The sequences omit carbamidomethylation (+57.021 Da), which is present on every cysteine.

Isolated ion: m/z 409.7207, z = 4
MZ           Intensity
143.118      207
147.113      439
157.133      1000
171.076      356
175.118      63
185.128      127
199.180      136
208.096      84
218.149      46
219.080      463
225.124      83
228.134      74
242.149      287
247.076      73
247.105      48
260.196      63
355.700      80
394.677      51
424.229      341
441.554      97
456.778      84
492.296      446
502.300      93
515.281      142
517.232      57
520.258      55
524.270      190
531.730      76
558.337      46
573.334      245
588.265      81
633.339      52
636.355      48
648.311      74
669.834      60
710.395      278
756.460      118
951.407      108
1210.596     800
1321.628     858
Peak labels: 147.113 = y1 +K | 260.196 = y2 +L | 502.300 = y4 +NQ | 573.334 = y5 +A | 710.395 = y6 +H | 355.700 = y6++ | 424.229 = y7++ +H | 524.270 = y9++ +AE | 1210.596 = y10 +Y | 669.834 = y11++ +Q | 185.128 = b2 +AL | 1321.628 = y11-NH3 | 157.133 = a2 | 242.149 = internal-IQ
Candidate: ALIQYAEHHANQLK (near certain)
Modifications: none
Share of listed intensity explained: 61%
Bond coverage: 10 of 13
Protein match: Pinin/SDK/MemA protein domain-containing protein (pnn-1, Q95ZQ5)
Protein positions: 232-245
Neutral mass: 1634.854 Da

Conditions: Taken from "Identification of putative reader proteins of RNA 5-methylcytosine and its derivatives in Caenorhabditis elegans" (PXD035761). The material is from Caenorhabditis elegans. Recorded for this sample: material: whole worm lysate, RNA bait pulldown; time: gravid adult; medium: NGM plates with E. coli HB101. Peptides were generated by digestion with trypsin. The data come from Q Exactive. Note that fragments of known charge are reported as if singly charged.